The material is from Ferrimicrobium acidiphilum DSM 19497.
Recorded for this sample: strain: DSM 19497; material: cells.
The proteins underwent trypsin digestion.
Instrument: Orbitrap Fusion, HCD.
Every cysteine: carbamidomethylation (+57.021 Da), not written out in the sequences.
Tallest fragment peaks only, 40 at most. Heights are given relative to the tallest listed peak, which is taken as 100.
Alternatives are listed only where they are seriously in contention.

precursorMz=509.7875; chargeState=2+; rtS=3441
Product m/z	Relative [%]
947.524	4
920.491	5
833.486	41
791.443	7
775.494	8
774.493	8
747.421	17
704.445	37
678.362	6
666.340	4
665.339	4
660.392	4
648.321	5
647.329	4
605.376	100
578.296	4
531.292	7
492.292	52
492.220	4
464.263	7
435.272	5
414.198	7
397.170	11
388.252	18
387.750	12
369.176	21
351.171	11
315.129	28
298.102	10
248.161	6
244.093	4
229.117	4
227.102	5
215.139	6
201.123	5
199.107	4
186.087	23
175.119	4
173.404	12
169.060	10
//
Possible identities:
* ANEVLGFLR: 99%
Chemical formula: C46H75N13O13; Precursor mass error: -0.3 ppm; Explained intensity: 65%; Species: Ferrimicrobium acidiphilum; Neutral mass: 1017.560 Da; Order not fixed by the main ion series: F7-L8
Identified fragments:
- b_2-NH3, 169.060
- y_1, 175.119
- b_2, 186.087
- int. EV-CO, 201.123
- int. EV, 229.117
- int. NE, 244.093
- b_3-NH3, 298.102
- b_3, 315.129
- b_4-NH3, 397.170
- b_4, 414.198
- y_3, 435.272
- y_4, 492.292
- y_5, 605.376
- y_6, 704.445
- y_7, 833.486
- y_8, 947.524